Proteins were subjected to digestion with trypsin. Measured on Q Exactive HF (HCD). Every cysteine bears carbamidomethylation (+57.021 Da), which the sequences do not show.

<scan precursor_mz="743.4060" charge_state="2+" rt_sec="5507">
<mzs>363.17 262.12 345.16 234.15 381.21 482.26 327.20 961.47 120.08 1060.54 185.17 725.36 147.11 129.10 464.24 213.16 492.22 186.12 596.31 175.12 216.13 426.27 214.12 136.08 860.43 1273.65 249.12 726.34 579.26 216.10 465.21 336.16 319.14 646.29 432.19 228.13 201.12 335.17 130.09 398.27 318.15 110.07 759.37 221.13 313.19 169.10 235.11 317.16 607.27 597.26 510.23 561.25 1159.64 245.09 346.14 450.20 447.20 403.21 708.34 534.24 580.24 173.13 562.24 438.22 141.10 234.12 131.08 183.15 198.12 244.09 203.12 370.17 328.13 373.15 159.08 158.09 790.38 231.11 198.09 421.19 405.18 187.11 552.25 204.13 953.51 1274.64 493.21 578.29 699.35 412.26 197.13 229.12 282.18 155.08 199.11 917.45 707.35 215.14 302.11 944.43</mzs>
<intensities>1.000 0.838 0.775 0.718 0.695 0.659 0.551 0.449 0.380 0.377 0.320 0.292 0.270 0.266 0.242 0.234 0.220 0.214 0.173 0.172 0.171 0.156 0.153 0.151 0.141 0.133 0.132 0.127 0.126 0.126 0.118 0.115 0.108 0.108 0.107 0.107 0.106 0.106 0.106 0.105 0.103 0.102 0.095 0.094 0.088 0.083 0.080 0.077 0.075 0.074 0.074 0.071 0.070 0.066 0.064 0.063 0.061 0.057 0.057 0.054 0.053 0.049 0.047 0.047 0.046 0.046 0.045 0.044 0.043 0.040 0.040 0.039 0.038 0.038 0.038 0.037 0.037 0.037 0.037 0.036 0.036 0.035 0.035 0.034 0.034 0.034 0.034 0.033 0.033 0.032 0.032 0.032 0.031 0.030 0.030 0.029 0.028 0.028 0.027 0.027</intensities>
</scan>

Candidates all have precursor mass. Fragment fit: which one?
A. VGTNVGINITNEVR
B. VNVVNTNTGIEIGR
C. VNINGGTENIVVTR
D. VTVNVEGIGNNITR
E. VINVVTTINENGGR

VINVVTTINENGGR, labeled E. In terms of matched b and y ions, the counts are 1 for A, 4 for B, 3 for C, 2 for D and 11 for E.

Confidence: 0.99
Peak identities: 327.20 [b3+]; 961.47 [y9+]; 1060.54 [y10+]; 185.17 [a2+]; 213.16 [b2+]; 175.12 [y1+]; 426.27 [b4+]; 860.43 [y8+]; 1273.65 [y12+]; 646.29 [y6+]; 398.27 [a4+]; 759.37 [y7+]; 403.21 [y4+]; 158.09 [y1-NH3+]